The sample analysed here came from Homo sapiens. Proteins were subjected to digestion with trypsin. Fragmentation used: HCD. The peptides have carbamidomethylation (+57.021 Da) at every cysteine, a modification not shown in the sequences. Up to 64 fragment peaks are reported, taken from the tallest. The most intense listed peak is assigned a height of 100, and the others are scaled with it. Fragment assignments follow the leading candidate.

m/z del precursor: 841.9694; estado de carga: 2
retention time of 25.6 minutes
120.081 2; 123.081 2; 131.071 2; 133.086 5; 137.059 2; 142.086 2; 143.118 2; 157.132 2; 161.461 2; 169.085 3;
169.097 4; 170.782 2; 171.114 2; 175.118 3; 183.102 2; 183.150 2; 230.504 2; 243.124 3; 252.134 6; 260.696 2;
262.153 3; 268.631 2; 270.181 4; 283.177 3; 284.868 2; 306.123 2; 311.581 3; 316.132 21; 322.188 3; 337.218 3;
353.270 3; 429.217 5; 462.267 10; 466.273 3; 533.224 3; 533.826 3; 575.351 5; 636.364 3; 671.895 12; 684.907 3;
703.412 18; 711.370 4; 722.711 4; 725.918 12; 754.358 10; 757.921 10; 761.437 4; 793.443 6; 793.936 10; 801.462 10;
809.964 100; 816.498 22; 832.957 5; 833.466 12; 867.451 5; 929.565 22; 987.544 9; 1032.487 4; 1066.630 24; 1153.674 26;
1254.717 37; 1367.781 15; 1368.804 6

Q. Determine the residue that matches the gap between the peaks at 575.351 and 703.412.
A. The peaks are 128.061 apart, matching glutamine (Q) with residue mass 128.059.

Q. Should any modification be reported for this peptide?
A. Yes, oxidation on M3.

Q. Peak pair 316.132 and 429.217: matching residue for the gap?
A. Between the peaks lies a gap of 113.085, matching leucine or isoleucine (L/I), for which the residue mass is 113.084.

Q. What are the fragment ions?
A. 175.118 = y1; 262.153 = y2; 462.267 = y4; 575.351 = y5; 703.412 = y6; 816.498 = y7; 929.565 = y8; 1066.630 = y9; 533.826 = y9++; 1153.674 = y10; 1254.717 = y11; 1367.781 = y12; 757.921 = y13++; 793.443 = y14++; 169.097 = b2; 316.132 = b3; 429.217 = b4; 754.358 = b7; 867.451 = b8; 725.918 = y13-CH4SO++; 761.437 = y14-CH4SO++; 252.134 = b3-CH4SO; 809.964 = precursor-CH4SO++; 832.957 = precursor-H2O++; 833.466 = precursor-NH3++

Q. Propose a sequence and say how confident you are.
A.
- PAM[Oxidation]ITSHLIQLSLSR, high

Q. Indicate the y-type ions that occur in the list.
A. y1, y2, y4, y5, y6, y7, y8, y9, y10, y11, y12, y13 and y14.

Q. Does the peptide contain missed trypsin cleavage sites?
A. Zero missed sites.

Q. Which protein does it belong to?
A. Ribonuclease P protein subunit p38 (RPP38, P78345), residues 140 to 154.